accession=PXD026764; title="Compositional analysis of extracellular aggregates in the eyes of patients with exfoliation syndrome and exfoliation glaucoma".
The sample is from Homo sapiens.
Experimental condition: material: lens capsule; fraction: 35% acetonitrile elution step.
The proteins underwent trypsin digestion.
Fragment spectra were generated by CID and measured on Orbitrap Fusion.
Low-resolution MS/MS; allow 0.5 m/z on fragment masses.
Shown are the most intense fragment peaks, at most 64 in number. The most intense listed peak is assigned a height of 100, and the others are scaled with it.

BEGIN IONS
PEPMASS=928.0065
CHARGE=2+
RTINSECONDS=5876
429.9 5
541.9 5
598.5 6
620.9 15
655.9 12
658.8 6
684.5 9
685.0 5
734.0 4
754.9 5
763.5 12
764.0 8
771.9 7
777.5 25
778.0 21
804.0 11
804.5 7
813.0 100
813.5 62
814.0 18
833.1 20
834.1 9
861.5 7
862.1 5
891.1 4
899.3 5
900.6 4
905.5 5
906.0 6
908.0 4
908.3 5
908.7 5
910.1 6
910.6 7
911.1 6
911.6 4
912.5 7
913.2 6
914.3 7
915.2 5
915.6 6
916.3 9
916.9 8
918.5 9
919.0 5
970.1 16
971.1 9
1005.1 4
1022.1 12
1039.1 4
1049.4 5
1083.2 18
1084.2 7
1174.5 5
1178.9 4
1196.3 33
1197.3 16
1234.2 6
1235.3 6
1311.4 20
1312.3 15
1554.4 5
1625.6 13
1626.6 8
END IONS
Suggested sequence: [TMT6plex]-LYDLVHLLDGWAPN (very strong, 99%)
Modified residues: a TMT 6/10/11-plex tag on the N-terminus
Chemical formula: C85[13C]4H132N19[15N]O23
Precursor error: +5.7 ppm
Backbone bonds with an ion: 10 of 13
Protein match: Leucine-rich repeat, immunoglobulin-like domain and transmembrane domain-containing protein 1 (LRIT1, Q9P2V4)
Peak annotations:
  620.9 b3
  655.9 b9++
  658.8 y6
  684.5 b10++
  734.0 b4
  754.9 y7-NH3
  771.9 y7
  813.0 b12++
  833.1 b5
  834.1 b5 M+1
  970.1 b6
  971.1 b6 M+1
  1005.1 y9-NH3
  1022.1 y9
  1083.2 b7
  1084.2 b7 M+1
  1196.3 b8
  1197.3 b8 M+1
  1234.2 y11
  1235.3 y11 M+1
  1311.4 b9
  1312.3 b9 M+1
  1554.4 b11
  1625.6 b12
  1626.6 b12 M+1